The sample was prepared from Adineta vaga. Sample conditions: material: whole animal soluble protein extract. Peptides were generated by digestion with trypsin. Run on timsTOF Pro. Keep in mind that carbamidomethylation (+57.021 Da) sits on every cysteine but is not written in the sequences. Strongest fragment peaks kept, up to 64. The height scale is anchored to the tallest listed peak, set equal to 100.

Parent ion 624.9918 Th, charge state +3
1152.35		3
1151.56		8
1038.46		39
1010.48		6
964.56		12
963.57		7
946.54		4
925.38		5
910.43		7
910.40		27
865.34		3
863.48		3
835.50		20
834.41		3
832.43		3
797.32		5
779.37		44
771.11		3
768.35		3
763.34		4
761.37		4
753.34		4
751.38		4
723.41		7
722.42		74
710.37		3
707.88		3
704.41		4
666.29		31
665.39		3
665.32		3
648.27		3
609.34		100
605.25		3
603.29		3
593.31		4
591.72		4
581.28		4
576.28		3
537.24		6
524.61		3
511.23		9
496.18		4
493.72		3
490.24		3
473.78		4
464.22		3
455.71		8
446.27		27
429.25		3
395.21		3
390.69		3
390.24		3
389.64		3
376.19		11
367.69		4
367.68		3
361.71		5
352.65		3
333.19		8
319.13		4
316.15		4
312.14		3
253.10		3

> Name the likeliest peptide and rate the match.
  GIDHNEIMQIIYITGR (very strong, 99%)

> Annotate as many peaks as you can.
609.34: y5+, 722.42: y6+, 779.37: b7+, 1038.46: b9+, 666.29: b6+, 446.27: y4+, 910.40: b8+, 835.50: y7+, 511.23: b9-NH3++, 455.71: b8++, 333.19: y3+, 1151.56: b10+, 963.57: y8+, 537.24: b5+, 1010.48: a9+, 361.71: y6++, 946.54: y8-NH3+, 496.18: int(DHNE), 473.78: y8-NH3++, 704.41: y6-H2O+, 751.38: a7+, 761.37: b7-H2O+, 390.24: int(IIY), 576.28: b10++, 648.27: b6-H2O+, 429.25: y4-NH3+